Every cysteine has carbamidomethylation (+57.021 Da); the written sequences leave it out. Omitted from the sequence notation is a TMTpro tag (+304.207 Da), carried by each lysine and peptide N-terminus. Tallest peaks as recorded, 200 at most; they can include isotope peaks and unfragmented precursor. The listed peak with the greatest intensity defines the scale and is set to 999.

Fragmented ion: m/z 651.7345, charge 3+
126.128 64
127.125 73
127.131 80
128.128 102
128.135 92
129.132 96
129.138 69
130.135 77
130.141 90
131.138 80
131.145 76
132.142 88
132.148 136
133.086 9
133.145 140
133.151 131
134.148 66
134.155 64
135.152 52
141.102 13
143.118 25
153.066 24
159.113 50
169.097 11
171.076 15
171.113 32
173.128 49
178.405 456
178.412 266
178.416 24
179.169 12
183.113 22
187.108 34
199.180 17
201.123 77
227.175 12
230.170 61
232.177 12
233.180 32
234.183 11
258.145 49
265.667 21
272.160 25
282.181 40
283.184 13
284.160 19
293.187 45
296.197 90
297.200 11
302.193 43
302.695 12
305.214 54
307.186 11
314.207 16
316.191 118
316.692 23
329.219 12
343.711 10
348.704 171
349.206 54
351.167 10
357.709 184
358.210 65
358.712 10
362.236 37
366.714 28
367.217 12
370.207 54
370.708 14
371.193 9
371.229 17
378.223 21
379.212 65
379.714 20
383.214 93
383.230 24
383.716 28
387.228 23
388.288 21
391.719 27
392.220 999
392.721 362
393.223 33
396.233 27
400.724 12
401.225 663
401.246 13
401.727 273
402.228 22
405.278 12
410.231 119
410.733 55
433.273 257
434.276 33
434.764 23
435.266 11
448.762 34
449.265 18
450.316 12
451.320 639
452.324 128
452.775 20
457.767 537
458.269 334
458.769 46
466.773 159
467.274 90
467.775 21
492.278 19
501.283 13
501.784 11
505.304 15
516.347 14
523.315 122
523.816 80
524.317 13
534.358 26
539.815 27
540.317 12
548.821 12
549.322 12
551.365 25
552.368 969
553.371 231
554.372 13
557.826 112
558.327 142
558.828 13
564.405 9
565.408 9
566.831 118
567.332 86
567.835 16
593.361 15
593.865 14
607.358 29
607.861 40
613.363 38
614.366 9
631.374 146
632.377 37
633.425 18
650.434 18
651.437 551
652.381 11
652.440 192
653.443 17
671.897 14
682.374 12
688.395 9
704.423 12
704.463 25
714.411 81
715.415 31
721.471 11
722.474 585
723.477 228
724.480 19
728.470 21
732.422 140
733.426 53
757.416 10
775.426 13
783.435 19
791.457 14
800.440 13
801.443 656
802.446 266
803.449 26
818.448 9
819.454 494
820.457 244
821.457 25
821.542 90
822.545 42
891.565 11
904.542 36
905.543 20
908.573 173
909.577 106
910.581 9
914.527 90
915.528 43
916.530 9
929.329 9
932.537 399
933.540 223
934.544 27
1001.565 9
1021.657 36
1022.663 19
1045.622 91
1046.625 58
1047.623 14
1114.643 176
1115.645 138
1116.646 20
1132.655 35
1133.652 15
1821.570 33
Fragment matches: y1 = 451.320 | y2 = 552.368 | y4 = 722.474 | y5 = 821.542 | y6 = 908.573 | y7 = 1021.657 | b1 = 362.236 | b2 = 433.273 | b4 = 631.374 | b5 = 732.422 | b6 = 819.454 | b7 = 932.537 | b8 = 1045.622 | b9 = 1132.655 | y2-18 = 534.358 | y3-18 = 633.425 | y4-18 = 704.463 | b4-18 = 613.363 | b5-18 = 714.411 | b6-18 = 801.443 | b7-18 = 914.527 | b9-18 = 1114.643 | a2 = 405.278 | a5 = 704.423 | a6 = 791.457 | a7 = 904.542 | int AP-28 = 141.102 | int VA-28 = 143.118 | int SV-28 = 159.113 | int AP = 169.097 | int VA = 171.113 | int SL-28 = 173.128 | int SL-18 = 183.113 | int SV = 187.108 | int LI-28 = 199.180 | int SL = 201.123 | int LI = 227.175 | int SVA = 258.145 | int AVT = 272.160 | int SLI-18 = 296.197 | int SLI = 314.207 | int APTT = 371.193 | int ISVA = 371.229 | cleaved tag = 305.214 | reporter = 126.128 | reporter = 127.125 | reporter = 127.131 | reporter = 128.128 | reporter = 128.135 | reporter = 129.132 | reporter = 129.138 | reporter = 130.135 | reporter = 130.141 | reporter = 131.138 | reporter = 131.145 | reporter = 132.142 | reporter = 132.148 | reporter = 133.145 | reporter = 133.151 | reporter = 134.148 | reporter = 134.155 | reporter = 135.152 | int SLI-18+i = 297.200 | b2+i = 434.276 | y1+i = 452.324 | y2+i = 553.371 | y2+2i = 554.372 | b4-18+i = 614.366 | b4+i = 632.377 | b5-18+i = 715.415 | y4+i = 723.477 | y4+2i = 724.480 | b5+i = 733.426 | b6-18+i = 802.446 | b6-18+2i = 803.449 | b6+i = 820.457 | b6+2i = 821.457 | y5+i = 822.545 | a7+i = 905.543 | y6+i = 909.577 | y6+2i = 910.581 | b7-18+i = 915.528 | b7-18+2i = 916.530 | b7+i = 933.540 | b7+2i = 934.544 | y7+i = 1022.663 | b8+i = 1046.625 | b8+2i = 1047.623 | b9-18+i = 1115.645 | b9-18+2i = 1116.646 | b9+i = 1133.652
Assignment: GAPTTSLISVAVTK
Chance of being right: 99%
Modified residues: only the fixed ones | Formula: C75[13C]14H155N17[15N]4O26 | Calculated monoisotopic mass: 1952.1803 Da | Error: +0.7 ppm | Matched intensity: 54% | Bond coverage: 11 of 13 | Protein: Alpha-aminoadipic semialdehyde dehydrogenase (ALDH7A1, P49419)

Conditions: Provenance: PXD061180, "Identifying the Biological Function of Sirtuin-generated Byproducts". The sample was sourced from Homo sapiens. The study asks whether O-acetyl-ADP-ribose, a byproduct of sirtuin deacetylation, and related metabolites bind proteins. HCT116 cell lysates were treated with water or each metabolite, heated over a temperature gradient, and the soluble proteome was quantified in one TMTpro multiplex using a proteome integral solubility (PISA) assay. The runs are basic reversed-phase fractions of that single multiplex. Sample details: strain: HCT116; material: cell lysate; extract: soluble fraction after 48-58 °C heat gradient; multiplexed treatments: water control, O-acetyl-ADP-ribose, ADP-ribose, nicotinamide, NAD, AMP (1 mM each). The digesting enzyme was trypsin. Fragmentation: HCD; instrument: Orbitrap Fusion Lumos.